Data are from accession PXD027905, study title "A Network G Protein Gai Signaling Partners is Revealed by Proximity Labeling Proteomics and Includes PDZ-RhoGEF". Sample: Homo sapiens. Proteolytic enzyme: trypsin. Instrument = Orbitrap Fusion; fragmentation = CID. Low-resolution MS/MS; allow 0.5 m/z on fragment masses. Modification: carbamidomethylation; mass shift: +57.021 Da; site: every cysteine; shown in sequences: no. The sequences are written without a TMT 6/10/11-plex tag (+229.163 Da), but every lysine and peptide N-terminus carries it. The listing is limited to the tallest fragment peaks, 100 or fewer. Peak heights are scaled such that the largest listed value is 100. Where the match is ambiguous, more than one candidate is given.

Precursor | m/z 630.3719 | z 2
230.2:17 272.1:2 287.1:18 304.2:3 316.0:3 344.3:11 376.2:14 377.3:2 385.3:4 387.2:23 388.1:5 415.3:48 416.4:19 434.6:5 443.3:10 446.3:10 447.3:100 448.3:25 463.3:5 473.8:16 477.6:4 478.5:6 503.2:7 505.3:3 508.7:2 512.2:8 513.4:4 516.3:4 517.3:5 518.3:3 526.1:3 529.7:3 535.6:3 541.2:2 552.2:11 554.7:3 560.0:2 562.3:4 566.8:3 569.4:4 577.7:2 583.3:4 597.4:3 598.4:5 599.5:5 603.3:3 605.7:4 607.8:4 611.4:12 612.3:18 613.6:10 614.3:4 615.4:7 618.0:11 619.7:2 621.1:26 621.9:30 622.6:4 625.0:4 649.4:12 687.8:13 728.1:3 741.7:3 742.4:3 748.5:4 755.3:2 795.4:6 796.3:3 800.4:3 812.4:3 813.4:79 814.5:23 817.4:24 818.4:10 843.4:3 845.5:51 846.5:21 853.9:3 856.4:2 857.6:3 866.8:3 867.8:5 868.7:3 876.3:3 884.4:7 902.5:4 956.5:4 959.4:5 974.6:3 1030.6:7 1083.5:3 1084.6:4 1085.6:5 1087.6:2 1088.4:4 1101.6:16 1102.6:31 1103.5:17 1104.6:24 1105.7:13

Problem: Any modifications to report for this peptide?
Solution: No modifications to list.

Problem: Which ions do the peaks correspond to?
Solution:
y2+	447.3
b6+	813.4
y6+	845.5
b2+	415.3
y2+ isotope	448.3
b6+ isotope	814.5
a2+	387.2
y6+ isotope	846.5
b1+	287.1
y1+	376.2
y4+	649.4
b4+	611.4
b7+	884.4
b6-H2O+	795.4
y5+	748.5
y3+	562.3
y7-NH3+	956.5
y1+ isotope	377.3

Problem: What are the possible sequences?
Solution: GQPVSDAK (99%)